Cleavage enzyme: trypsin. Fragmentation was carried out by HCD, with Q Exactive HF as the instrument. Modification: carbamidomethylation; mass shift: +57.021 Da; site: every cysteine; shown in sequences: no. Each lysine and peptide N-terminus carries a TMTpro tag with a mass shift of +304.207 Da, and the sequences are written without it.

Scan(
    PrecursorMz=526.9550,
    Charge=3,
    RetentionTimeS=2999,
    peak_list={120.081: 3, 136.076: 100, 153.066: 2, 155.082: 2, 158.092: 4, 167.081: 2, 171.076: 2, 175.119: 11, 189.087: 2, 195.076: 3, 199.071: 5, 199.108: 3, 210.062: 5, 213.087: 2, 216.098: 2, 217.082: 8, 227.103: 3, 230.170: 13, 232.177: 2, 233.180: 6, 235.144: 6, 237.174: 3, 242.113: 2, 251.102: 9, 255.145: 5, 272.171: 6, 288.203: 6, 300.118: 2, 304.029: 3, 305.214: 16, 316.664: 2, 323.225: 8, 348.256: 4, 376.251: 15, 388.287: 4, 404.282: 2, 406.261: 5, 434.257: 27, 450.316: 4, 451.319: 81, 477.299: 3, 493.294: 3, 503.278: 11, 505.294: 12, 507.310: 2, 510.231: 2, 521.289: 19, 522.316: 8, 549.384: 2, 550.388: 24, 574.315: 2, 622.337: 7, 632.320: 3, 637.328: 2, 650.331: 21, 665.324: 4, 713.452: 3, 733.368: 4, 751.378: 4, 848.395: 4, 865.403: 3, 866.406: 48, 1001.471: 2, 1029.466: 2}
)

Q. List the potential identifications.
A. ESETDYVK [99%]

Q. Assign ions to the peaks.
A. 451.319 y1; 550.388 y2; 713.452 y3; 434.257 b1; 521.289 b2; 650.331 b3; 751.378 b4; 866.406 b5; 1029.466 b6; 503.278 b2-H2O; 632.320 b3-H2O; 733.368 b4-H2O; 848.395 b5-H2O; 406.261 a1; 493.294 a2; 622.337 a3; 1001.471 a6; 189.087 internal SE-CO; 199.071 internal SE-H2O; 217.082 internal SE; 136.076 imm. Y; 305.214 tag ion

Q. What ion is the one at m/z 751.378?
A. m/z 751.378 is assigned as b4, that is, the first 4 residues (ESET), charge 1+.

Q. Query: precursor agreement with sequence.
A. The calculated m/z comes out at 526.9551, for an error of -0.1 ppm.